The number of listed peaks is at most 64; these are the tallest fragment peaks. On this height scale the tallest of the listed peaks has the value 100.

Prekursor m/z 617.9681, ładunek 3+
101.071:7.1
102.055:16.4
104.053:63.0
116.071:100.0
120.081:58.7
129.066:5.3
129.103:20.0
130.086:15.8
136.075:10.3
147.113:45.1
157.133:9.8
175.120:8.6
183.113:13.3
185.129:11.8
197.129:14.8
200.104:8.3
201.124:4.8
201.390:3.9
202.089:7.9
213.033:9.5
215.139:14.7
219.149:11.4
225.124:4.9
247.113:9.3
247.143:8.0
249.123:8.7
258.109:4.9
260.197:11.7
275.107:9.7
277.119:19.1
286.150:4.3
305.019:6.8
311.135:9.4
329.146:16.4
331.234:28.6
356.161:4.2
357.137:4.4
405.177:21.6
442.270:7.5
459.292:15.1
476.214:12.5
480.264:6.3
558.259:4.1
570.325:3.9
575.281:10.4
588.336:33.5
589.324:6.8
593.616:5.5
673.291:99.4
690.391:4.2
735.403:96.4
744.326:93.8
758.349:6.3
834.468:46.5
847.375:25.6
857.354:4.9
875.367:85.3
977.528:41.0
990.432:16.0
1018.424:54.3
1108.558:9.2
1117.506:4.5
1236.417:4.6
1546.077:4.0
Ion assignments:
m/z 147.11: y1
m/z 260.20: y2
m/z 331.23: y3
m/z 459.29: y4
m/z 588.34: y5
m/z 735.40: y6
m/z 834.47: y7
m/z 977.53: y8
m/z 1108.56: y9
m/z 286.15: b2
m/z 558.26: b5
m/z 673.29: b6
m/z 744.33: b7
m/z 875.37: b8
m/z 1018.42: b9
m/z 129.10: y1-H2O
m/z 130.09: y1-NH3
m/z 442.27: y4-NH3
m/z 570.33: y5-H2O
m/z 480.26: y8-H2O++
m/z 857.35: b8-H2O
m/z 102.06: a1
m/z 847.38: a8
m/z 990.43: a9
m/z 157.13: int AL-CO
m/z 185.13: int AL
m/z 200.10: int QA
m/z 219.15: int VF-CO
m/z 247.11: int ME(me)-CO
m/z 247.14: int VF
m/z 249.12: int FE-CO
m/z 258.11: int EQ
m/z 275.11: int ME(me)
m/z 277.12: int FE
m/z 311.14: int EQA-H2O
m/z 329.15: int EQA
m/z 405.18: int FEQ
m/z 476.21: int FEQA
m/z 101.07: Imm-Q
m/z 104.05: Imm-M
m/z 120.08: Imm-F
Potential peptides: {"ERTGNDAME(me)VFEQALK": 0.90}
Modified residues: methylation on E9; Explained intensity: 81%; Backbone bonds with an ion: 12 of 15; Protein match: Small ribosomal subunit protein uS7 (rpsG, P21469); Location: 52-67; Taxon: Bacillus subtilis; Precursor neutral mass: 1850.882 Da; Order not shown by the fragments: E1-R2, T3-N5

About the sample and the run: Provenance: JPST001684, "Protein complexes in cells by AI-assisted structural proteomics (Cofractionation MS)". The sample derives from Bacillus subtilis subsp. subtilis str. 168. The study maps protein–protein interactions in Bacillus subtilis by combining in-cell crosslinking MS, co-fractionation MS and AlphaFold-Multimer structure prediction. In this co-fractionation dataset, lysates of cells crosslinked in vivo with DSSO and of untreated cells (three replicates each) were separated by size exclusion chromatography and fractions analysed by label-free LC-MS/MS to compare co-elution profiles. Sample conditions: strain: 168. Digested with trypsin. The instrument was Q Exactive.